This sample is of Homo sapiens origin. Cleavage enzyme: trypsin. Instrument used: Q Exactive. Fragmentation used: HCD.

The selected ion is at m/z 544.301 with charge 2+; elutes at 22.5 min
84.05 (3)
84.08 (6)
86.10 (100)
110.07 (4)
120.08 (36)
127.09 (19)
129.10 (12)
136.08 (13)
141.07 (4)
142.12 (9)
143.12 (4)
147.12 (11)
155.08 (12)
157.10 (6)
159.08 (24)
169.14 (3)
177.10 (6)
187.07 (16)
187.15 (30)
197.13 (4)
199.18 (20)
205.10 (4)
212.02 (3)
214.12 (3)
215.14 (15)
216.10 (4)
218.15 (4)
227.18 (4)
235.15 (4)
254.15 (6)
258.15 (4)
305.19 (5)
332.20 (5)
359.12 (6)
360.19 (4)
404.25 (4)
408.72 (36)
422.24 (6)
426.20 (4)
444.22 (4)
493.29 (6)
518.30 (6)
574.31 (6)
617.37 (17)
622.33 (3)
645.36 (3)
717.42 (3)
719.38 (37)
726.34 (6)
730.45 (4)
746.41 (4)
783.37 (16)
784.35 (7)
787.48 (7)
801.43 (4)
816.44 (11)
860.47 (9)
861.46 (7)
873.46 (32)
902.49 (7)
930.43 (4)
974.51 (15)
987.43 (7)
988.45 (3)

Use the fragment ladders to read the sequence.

The precursor has m/z 544.301 and charge 2+, which gives a neutral mass of 1086.587 Da.

Reading the y ions from the C-terminus, with water plus a proton (19.018) as the start:
y1 147.12: +128.10 = K
y3 422.24: +275.12 = tentatively F + Q, or K + M(+15.99), order unknown
y4 493.29: +71.05 = A
y5 622.33: +129.04 = E
y6 719.38: +97.05 = P
y7 816.44: +97.06 = P
y8 873.46: +57.02 = G
y9 974.51: +101.05 = T
Last y ion to whole peptide (MH+): 113.08 = L/I

What the steps support is LTGPPEA{275.12}K; they leave the rest open. Read L as L or I.

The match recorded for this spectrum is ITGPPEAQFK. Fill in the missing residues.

275.12 Da is QF, whose residues add up to 275.127.
The peptide's calculated mass is 1086.571 Da.

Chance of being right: 99%
Peak labels: y1 147.12; y3 422.24; y4 493.29; y5 622.33; y6 719.38; y6++ 360.19; y7 816.44; y7++ 408.72; y8 873.46; y9 974.51; b2 215.14; y1-H2O 129.10; b2-H2O 197.13; b3-H2O 254.15; a2 187.15; internal GP-CO 127.09; internal TG-H2O 141.07; internal GP 155.08; internal TG 159.08; imm E-H2O 84.05; imm K-NH3 84.08; imm L/I 86.10; imm F 120.08